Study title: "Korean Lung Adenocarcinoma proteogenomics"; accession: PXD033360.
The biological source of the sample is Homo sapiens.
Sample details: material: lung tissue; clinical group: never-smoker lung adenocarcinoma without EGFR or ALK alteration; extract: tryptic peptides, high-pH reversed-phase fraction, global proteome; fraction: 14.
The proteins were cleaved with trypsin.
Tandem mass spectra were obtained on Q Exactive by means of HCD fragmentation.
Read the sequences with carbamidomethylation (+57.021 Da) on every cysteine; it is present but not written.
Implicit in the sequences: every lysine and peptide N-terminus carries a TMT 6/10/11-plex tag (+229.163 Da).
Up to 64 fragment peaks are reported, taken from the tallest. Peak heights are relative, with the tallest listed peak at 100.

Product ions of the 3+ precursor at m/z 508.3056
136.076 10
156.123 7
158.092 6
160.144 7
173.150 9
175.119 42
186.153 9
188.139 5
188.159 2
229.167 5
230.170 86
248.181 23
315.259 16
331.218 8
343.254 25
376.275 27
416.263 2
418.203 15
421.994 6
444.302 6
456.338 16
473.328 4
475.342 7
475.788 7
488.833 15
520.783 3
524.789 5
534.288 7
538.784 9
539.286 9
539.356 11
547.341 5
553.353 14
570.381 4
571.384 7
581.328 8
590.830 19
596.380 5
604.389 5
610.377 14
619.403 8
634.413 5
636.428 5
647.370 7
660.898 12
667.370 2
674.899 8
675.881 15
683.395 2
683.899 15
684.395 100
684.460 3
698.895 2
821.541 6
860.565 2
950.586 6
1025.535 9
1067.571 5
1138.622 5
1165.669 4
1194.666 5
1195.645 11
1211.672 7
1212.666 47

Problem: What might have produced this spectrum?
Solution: IIYKENER 99%

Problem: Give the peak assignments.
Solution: y1 = 175.12; y3 = 418.20; y6 = 1067.57; y6 2+ = 534.29; y7 2+ = 590.83; b1 = 343.25; b2 = 456.34; b3 = 619.40; b4 2+ = 488.83; b5 2+ = 553.35; b6 2+ = 610.38; b7 2+ = 674.90; y1-NH3 = 158.09; a1 = 315.26; internal IYK = 634.41; immonium Y = 136.08; intact tag = 230.17

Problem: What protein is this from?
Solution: Complement factor H (CFH, P08603), residues 225 to 232.

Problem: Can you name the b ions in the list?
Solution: b1, b2, b3, b4, b5, b6 and b7.

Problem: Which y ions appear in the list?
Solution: y1, y3, y6 and y7.